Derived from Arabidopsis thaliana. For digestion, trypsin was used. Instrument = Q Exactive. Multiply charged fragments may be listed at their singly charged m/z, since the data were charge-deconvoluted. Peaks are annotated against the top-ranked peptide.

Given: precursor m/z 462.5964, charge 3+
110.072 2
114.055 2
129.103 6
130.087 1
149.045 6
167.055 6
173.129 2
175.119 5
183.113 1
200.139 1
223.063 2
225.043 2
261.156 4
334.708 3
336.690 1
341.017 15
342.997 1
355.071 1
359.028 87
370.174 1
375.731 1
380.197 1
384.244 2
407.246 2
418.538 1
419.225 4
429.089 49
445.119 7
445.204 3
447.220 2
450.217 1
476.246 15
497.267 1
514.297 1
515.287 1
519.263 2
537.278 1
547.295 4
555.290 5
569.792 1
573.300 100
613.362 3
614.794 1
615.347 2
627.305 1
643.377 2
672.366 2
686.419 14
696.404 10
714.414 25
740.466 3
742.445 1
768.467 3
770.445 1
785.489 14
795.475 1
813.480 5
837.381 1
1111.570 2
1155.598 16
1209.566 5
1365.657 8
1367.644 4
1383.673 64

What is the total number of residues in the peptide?
The peptide is 15 residues long.

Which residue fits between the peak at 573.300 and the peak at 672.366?
The interval measures 99.066 and matches valine (V), residue mass 99.068.

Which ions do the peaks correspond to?
y3+ 261.16, y5+ 419.23, y6+ 476.25, y7+ 573.30, y8+ 672.37, y8++ 336.69, b2+ 200.14, b5+ 514.30, b6+ 615.35, b7+ 714.41, b8+ 813.48, b8++ 407.25, y1-H2O+ 129.10, y1-NH3+ 130.09, y7-H2O+ 555.29, b2-NH3+ 183.11, b5-NH3+ 497.27, b7-H2O+ 696.40, b8-H2O+ 795.48, a7+ 686.42, a8+ 785.49, internal-PGGTG 370.17

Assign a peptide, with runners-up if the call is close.
1. AKKGETVVPGGTGGK, firm, 99%

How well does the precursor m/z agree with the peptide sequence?
m/z calculated: 462.5964. Resulting error: 0.0 ppm.

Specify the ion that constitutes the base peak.
The annotation at m/z 573.300 is y7+, which stands for the last 7 residues (PGGTGGK), charge 1+.